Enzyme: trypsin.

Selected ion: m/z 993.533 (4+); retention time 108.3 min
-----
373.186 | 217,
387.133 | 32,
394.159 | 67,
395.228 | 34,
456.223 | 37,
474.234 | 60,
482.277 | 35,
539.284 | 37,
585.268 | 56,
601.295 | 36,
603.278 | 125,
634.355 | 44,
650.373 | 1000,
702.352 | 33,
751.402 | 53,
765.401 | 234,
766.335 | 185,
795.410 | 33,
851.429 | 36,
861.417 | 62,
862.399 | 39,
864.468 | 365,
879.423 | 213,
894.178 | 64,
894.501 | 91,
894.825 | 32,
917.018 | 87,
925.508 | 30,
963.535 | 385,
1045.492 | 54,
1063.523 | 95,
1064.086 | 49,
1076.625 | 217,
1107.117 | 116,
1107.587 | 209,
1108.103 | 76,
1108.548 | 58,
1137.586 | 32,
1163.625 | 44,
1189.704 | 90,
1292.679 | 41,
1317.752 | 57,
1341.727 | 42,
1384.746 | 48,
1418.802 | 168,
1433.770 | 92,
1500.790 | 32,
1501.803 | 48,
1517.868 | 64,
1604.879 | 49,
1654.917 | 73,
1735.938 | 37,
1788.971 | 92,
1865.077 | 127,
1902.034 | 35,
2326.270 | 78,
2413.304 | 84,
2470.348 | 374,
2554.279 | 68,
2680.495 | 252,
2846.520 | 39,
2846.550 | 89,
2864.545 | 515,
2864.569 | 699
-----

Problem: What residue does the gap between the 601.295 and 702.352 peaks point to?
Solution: Observed 101.057, residue mass 101.048, matched to threonine (T).

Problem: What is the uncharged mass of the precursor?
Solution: 3970.103 Da = 4 × (m/z − 1.00728).

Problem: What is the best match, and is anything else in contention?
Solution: VEPFQTEYLPSPLGSISFNPLHVTQLLVVDPAHAVR (prob. 0.99)

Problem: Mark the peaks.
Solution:
ion	m/z
y_6	650.373
y_27	2864.569
y_9	963.535
y_23	2470.348
y_8	864.468
y_25	2680.495
y_7	765.401
y_10	1076.625
PFQ internal	373.186
PFQTEY internal	766.335
y_13	1418.802
y_17	1865.077
PFQTE internal	603.278
y_20++	1107.117
y_11	1189.704
y_27-H2O	2846.550
y_22	2413.304
y_21	2326.270
y_15	1654.917
TEY internal	394.159
y_25+++	894.178
y_14	1517.868
PFQT internal	474.234
y_12	1317.752
PSPLGS internal	539.284
b_5	601.295
y_4	482.277
LPSP internal	395.228
b_6	702.352

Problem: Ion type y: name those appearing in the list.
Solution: y4, y6, y7, y8, y9, y10, y11, y12, y13, y14, y15, y17, y20, y21, y22, y23, y25 and y27.

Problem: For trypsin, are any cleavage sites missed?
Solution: None present.

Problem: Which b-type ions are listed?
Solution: b5 and b6.